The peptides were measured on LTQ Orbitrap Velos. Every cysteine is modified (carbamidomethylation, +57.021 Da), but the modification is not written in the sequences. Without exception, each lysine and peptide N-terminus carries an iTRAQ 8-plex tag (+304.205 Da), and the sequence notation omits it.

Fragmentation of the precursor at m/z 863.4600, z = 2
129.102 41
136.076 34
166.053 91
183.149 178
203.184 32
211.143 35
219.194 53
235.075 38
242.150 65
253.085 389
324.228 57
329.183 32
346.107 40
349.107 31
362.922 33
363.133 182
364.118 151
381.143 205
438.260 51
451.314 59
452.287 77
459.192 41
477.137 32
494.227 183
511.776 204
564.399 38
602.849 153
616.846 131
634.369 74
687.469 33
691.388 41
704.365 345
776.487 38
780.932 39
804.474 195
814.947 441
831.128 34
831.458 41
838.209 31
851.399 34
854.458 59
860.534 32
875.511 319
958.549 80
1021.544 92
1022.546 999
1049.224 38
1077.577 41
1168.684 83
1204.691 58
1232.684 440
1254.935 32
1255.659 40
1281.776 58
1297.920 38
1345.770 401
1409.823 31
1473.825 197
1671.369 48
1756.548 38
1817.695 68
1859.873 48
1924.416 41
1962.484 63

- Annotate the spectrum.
  166.05,y1 +M[+15.9949]
253.09,y2 +S
381.14,y3 +Q
494.23,y4 +L
704.37,y6 +PI
851.40,y7 +M[+15.9949]
634.37,b3 +SLE
691.39,b4 +G
804.47,b5 +I
875.51,b6 +A
1022.55,b7 +M[+15.9949]
1232.68,b9 +PI
1345.77,b10 +L
1473.83,b11 +Q
235.08,y2-H2O
363.13,y3-H2O
364.12,y3-NH3
958.55,b7-CH4SO
1168.68,b9-CH4SO
1281.78,b10-CH4SO
1409.82,b11-CH4SO
776.49,a5
1204.69,a9
831.46,p-CH4SO(2+)
183.15,PI-CO internal
211.14,PI internal
242.15,LQ internal
324.23,PIL internal
329.18,LQS internal
452.29,PILQ internal

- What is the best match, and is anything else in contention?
  SLEGIAM[+15.9949]PILQSM[+15.9949], probability 0.99